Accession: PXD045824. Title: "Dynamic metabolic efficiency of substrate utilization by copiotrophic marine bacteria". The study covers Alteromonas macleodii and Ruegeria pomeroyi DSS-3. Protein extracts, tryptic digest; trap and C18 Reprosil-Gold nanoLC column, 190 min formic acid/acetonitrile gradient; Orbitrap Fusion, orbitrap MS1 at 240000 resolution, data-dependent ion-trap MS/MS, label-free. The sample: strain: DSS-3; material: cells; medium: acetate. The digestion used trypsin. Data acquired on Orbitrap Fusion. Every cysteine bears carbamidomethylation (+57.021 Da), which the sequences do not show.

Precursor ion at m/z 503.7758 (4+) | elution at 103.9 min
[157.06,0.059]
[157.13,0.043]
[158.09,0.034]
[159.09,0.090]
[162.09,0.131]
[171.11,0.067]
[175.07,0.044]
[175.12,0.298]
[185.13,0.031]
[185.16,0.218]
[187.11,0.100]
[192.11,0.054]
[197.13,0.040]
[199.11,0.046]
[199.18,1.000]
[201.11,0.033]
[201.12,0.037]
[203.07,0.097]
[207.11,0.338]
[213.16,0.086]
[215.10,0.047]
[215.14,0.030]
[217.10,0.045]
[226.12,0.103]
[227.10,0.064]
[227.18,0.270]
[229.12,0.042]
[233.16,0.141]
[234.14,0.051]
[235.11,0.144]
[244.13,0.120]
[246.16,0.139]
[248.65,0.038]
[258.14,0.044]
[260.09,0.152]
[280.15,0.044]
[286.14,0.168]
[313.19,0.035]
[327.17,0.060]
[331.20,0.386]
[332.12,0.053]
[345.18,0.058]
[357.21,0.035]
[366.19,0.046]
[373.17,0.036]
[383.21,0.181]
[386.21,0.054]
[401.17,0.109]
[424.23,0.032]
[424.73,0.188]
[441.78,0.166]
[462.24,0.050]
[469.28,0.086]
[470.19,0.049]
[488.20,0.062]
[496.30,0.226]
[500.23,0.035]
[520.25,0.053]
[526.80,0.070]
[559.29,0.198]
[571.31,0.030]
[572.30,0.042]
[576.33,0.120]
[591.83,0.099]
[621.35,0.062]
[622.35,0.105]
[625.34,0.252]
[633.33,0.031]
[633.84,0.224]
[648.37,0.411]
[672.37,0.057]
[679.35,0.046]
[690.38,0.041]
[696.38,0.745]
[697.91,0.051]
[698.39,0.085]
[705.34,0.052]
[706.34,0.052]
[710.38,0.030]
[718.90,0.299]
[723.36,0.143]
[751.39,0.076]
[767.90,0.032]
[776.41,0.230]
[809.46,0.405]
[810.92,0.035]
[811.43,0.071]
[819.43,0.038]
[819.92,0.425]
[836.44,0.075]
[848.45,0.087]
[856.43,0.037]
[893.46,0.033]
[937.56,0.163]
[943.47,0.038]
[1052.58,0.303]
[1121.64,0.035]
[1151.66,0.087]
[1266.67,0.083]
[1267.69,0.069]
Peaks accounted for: {"175.12": "y1 +R", "246.16": "y2 +A", "383.21": "y3 +H", "192.11": "y3^2+", "496.30": "y4 +L", "248.65": "y4^2+", "625.34": "y5 +E", "696.38": "y6 +A", "809.46": "y7 +I", "937.56": "y8 +K", "469.28": "y8^2+", "1052.58": "y9 +D", "526.80": "y9^2+", "1151.66": "y10 +V", "576.33": "y10^2+", "1266.67": "y11 +D", "633.84": "y11^2+", "690.38": "y12^2+ +L", "718.90": "y13^2+ +G", "776.41": "y14^2+ +D", "819.92": "y15^2+ +S", "893.46": "y16^2+ +F", "227.18": "b2 +II", "158.09": "y1-17", "366.19": "y3-17", "679.35": "y6-17", "710.38": "y13-17^2+", "767.90": "y14-17^2+", "810.92": "y15-18^2+", "199.18": "a2", "157.13": "int(IA-28)", "171.11": "int(GL)", "175.07": "int(SD-28)", "185.13": "int(IA)", "187.11": "int(DV-28)", "201.12": "int(LD-28)", "203.07": "int(SD)", "207.11": "int(FS-28)", "215.10": "int(DV)", "217.10": "int(FS-18)", "229.12": "int(LD)", "235.11": "int(FS)", "244.13": "int(DK)", "260.09": "int(SDG)", "286.14": "int(DGL)", "357.21": "int(DKI)", "373.17": "int(SDGL)", "401.17": "int(DGLD)"}
Match: IIFSDGLDVDKIAELHAR - 99%
PTMs: none | Chemical formula: C90H146N24O28 | Source protein: Nicotinate phosphoribosyltransferase (pncB, Q5LWQ2) | Location: 349-366 | Species: Ruegeria pomeroyi | Measured neutral mass: 2011.074 Da | Order not fixed by the main ion series: none
Likely also present: QHTLGWILPMPSK (3+), giving y2 234.14, y3 331.20, y4 462.24, y5 559.29, y6 672.37, b6 723.36, b7 836.44